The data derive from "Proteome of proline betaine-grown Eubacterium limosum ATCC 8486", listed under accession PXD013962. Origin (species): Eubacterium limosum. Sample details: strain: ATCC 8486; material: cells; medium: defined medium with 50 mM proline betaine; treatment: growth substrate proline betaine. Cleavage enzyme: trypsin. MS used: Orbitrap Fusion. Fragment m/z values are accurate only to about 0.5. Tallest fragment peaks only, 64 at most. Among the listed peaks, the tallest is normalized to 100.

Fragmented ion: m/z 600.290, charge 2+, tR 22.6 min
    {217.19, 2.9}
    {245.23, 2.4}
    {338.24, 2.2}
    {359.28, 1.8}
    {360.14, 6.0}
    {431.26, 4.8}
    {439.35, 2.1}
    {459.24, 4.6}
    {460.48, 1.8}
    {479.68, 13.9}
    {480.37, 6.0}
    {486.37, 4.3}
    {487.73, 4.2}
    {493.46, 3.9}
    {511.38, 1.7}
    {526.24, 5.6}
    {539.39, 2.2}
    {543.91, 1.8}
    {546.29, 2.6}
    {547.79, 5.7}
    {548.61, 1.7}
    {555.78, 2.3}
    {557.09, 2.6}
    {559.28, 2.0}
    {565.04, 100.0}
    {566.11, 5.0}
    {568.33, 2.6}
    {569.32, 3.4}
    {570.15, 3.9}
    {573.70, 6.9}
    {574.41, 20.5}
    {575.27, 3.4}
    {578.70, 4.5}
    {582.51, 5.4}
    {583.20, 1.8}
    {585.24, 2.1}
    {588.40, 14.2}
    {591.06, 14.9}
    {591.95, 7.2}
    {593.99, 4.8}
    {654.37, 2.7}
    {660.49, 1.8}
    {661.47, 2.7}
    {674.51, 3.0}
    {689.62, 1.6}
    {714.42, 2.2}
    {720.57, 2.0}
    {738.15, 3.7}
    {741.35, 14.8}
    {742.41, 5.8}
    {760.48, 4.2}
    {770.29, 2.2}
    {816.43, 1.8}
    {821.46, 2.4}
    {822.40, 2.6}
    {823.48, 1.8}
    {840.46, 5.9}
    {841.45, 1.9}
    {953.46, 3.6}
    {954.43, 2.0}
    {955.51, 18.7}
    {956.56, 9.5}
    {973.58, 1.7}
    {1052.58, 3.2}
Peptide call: LMDVSQSTYR
ID confidence: 99%
Molecular formula: C50H82N14O18S
Calculated monoisotopic mass: 1198.5652 Da
Explained intensity: 28%
Bond coverage: 7 of 9
Protein match: Uncharacterized protein (B2M23_08535, A0AAC9QTU9)
Position in protein: 54-63
Peaks accounted for: 338.24 y2, 439.35 y3, 526.24 y4, 654.37 y5, 741.35 y6, 840.46 y7, 955.51 y8, 245.23 b2, 360.14 b3, 459.24 b4, 546.29 b5, 822.40 y7-H2O, 217.19 a2, 431.26 a4, 591.06 p-H2O^2+, 742.41 y6 isotope, 841.45 y7 isotope, 956.56 y8 isotope